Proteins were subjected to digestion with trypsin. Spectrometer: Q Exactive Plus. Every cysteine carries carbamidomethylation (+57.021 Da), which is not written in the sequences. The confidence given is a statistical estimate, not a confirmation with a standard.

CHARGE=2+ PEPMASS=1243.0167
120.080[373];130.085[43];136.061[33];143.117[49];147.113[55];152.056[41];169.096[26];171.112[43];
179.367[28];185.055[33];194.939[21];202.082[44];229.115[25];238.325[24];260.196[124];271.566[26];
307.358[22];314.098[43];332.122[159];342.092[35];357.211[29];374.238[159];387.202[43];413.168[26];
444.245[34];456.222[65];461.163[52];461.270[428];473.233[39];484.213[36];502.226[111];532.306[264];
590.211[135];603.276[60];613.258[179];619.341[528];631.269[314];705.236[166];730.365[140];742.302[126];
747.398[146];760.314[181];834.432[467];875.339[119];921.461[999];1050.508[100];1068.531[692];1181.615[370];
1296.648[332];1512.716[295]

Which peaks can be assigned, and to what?
y1 +K: 147.113
y2 +L: 260.196
y3 +N: 374.238
y4 +S: 461.270
y5 +A: 532.306
y6 +S: 619.341
y7 +Q: 747.398
y8 +S: 834.432
y9 +S: 921.461
y10 +F: 1068.531
y11 +L: 1181.615
y12 +D: 1296.648
y14 +SE: 1512.716
b2 +GL: 171.112
y1-NH3: 130.085
y3-NH3: 357.211
y4-NH3: 444.245
y7-NH3: 730.365
b4-H3PO4: 387.202
b5-H3PO4: 502.226
b6-H3PO4: 631.269
b7-H3PO4: 760.314
b8-H3PO4: 875.339
a2: 143.117
int(SN): 202.082
immonium F: 120.080

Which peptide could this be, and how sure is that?
1. GLFS[Phospho]DEEDSEDLFSSQSASNLK 99%